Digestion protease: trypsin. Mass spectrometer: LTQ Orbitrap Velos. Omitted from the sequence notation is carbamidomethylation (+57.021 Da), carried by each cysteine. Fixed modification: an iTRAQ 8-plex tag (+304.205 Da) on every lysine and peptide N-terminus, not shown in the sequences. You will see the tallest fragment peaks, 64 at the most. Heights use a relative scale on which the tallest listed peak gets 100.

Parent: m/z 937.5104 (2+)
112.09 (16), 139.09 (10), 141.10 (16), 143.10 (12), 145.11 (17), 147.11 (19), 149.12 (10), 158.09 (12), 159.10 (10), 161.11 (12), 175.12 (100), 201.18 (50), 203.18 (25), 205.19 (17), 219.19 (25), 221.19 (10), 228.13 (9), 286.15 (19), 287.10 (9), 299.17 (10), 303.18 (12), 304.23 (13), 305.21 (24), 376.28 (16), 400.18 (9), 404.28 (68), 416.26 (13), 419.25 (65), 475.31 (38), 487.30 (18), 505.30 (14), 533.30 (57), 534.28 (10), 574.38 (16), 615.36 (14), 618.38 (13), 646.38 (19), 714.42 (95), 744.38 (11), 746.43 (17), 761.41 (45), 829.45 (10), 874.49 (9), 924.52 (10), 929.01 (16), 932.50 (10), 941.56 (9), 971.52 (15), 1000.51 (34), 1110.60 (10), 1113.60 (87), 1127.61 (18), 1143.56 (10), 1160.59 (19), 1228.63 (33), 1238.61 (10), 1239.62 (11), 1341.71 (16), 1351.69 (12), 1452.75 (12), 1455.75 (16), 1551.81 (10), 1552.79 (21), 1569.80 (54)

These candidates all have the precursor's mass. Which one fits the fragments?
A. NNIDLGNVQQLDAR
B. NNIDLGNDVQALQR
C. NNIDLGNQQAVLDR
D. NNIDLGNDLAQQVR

Result: B, NNIDLGNDVQALQR. Matched b and y ion counts: 12 for A, 18 for B, 12 for C and 14 for D.

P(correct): 0.99
Peak annotations:
y1 175.12
y2 303.18
y3 416.26
y4 487.30
y5 615.36
y6 714.42
y7 829.45
y9 1000.51
y10 1113.60
y11 1228.63
y12 1341.71
y13 1455.75
b1 419.25
b2 533.30
b3 646.38
b4 761.41
b5 874.49
b8 1160.59
y1-NH3 158.09
y2-NH3 286.15
b4-NH3 744.38
b8-NH3 1143.56
a2 505.30
a3 618.38
int(NI) 228.13
int(GND) 287.10
int(VQA) 299.17
int(DLGN) 400.18
imm. R-NH3 112.09